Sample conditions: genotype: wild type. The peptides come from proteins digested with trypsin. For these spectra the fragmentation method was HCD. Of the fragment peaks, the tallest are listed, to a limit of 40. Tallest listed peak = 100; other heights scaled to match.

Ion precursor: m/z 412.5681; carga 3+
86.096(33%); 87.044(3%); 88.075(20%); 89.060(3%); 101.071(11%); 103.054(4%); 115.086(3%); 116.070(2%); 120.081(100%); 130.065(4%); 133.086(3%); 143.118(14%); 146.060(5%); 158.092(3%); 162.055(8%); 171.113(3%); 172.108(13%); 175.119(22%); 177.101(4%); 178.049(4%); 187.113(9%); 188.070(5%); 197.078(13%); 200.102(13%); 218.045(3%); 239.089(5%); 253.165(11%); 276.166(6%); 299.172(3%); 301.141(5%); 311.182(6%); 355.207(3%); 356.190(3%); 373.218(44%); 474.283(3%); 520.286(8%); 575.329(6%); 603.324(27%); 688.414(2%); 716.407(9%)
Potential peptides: {"(cam)-IRFEIFPTR": "likely, 65%"}
Neutral mass: 1234.682 Da
Ion assignments:
- 175.119: y1 +R
- 276.166: y2 +T
- 373.218: y3 +P
- 187.113: y3 2+
- 520.286: y4 +F
- 171.113: b1 +(cam)-I
- 474.283: b3 +RF
- 603.324: b4 +E
- 716.407: b5 +I
- 158.092: y1-NH3
- 355.207: y3-H2O
- 356.190: y3-NH3
- 143.118: a1
- 575.329: a4
- 688.414: a5
- 86.096: Imm-L/I
- 120.081: Imm-F